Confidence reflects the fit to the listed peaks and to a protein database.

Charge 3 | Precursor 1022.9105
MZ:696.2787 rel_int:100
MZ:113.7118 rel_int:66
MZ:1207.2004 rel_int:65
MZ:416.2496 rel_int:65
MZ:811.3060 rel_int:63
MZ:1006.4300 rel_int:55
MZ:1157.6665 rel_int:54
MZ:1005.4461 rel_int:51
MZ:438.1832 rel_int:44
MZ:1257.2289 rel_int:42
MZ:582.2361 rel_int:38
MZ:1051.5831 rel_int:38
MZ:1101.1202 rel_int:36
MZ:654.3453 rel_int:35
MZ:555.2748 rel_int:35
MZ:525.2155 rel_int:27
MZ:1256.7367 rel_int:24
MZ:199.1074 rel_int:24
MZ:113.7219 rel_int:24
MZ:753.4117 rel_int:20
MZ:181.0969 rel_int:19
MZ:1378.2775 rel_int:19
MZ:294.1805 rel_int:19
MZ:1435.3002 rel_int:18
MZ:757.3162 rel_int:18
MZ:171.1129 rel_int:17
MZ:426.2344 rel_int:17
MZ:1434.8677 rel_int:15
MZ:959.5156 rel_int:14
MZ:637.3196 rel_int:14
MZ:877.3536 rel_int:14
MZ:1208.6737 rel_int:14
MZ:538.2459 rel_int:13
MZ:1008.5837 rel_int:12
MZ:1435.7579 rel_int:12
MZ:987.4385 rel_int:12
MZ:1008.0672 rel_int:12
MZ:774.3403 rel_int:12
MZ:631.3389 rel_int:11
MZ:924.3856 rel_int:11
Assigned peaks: 416.2496 -> y4; 631.3389 -> y6; 959.5156 -> y10; 1008.0672 -> y20++; 1051.5831 -> y21++; 1101.1202 -> y22++; 1157.6665 -> y23++; 1207.2004 -> y24++; 1256.7367 -> y25++; 1378.2775 -> y27++; 199.1074 -> b2; 426.2344 -> b4; 555.2748 -> b5; 654.3453 -> b6; 753.4117 -> b7; 181.0969 -> b2-H2O; 294.1805 -> b3-H2O; 538.2459 -> b5-NH3; 637.3196 -> b6-NH3; 171.1129 -> a2; 1257.2289 -> y25++ M+1
Hits:
1) PTLNEVVIVSAIRTPIGSFLGSLASQPATK, probability 90%
Modifications: none; Theoretical neutral mass: 3065.7125 Da; Mass error: -0.9 ppm; Backbone bonds with an ion: 12 of 29; From protein: Acetyl-CoA acetyltransferase, mitochondrial (Acat1, Q8QZT1); Protein's organism: Mus musculus

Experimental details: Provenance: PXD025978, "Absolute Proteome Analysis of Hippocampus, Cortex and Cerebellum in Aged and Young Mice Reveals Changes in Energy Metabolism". The material is from Mus musculus. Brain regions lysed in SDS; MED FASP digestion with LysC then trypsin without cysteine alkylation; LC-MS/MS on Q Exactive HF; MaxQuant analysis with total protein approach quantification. Recorded for this sample: strain: C57BL/10J; extract: SDS lysate, MED FASP LysC and trypsin digest. Protease: trypsin. The instrument in this experiment was Q Exactive HF; ions were fragmented by HCD.